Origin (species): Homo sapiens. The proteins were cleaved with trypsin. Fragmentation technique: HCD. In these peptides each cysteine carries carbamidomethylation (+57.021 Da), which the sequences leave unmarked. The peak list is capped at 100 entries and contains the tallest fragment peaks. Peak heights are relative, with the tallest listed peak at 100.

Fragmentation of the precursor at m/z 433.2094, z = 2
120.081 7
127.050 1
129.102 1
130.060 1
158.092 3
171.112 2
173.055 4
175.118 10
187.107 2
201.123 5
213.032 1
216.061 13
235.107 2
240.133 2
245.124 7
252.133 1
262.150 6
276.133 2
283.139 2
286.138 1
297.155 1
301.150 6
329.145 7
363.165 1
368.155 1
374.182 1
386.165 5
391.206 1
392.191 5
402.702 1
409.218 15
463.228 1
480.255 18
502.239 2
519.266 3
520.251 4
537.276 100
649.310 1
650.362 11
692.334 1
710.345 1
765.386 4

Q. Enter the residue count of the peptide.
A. Length: 8 residues.

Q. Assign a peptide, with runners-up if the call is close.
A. [+43.0058]-GDLGAFSR [99%]

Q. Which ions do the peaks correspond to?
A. y5 537.28, y4 480.26, y3 409.22, b2 216.06, y6 650.36, y1 175.12, immonium F 120.08, y2-NH3 245.12, b3 329.15, a3 301.15, y2 262.15, b4 386.17, y3-NH3 392.19, y7 765.39, y5-NH3 520.25, y1-NH3 158.09, y5-H2O 519.27, int(FS) 235.11, int(GAF) 276.13, int(LG) 171.11, b4-H2O 368.16, int(GAFS) 363.17, y3-H2O 391.21, y4-NH3 463.23, int(DLG) 286.14